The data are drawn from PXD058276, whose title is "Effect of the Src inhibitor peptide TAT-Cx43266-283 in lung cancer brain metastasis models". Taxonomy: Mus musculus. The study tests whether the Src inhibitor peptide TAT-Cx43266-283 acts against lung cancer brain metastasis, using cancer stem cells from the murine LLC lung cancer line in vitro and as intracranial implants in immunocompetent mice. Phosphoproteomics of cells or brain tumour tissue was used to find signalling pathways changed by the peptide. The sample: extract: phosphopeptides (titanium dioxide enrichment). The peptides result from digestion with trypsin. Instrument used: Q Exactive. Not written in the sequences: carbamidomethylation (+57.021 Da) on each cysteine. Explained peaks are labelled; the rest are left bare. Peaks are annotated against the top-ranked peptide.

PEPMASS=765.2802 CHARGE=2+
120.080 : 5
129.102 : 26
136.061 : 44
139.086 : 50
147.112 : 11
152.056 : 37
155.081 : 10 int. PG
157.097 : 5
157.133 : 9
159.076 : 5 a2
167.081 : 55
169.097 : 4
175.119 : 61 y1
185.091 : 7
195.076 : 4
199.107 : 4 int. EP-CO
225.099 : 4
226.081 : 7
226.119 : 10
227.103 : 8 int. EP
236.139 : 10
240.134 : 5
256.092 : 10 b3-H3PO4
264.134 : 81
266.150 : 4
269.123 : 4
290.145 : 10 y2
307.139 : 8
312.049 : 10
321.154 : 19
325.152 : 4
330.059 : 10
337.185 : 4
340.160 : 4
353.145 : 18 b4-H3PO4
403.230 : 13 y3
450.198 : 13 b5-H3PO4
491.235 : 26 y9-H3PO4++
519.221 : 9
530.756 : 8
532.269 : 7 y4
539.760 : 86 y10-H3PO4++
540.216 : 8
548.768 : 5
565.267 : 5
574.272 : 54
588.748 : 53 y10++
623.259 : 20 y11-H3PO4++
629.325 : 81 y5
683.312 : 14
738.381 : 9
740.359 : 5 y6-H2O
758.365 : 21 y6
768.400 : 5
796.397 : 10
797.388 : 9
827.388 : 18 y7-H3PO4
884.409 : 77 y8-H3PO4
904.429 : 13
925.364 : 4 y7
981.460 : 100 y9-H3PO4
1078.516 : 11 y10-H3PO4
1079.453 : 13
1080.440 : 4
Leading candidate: DAS[Phospho]PPGS[Phospho]EPEIDR
Est. probability: 0.99
PTMs: phosphorylation on S3 and phosphorylation on S7; Chemical formula: C56H90N16O30P2; Precursor error: -1.7 ppm; Backbone bonds with an ion: 8 of 12; Observed mass: 1528.546 Da; Residues whose order the peaks leave open: D1-S3, P4-G6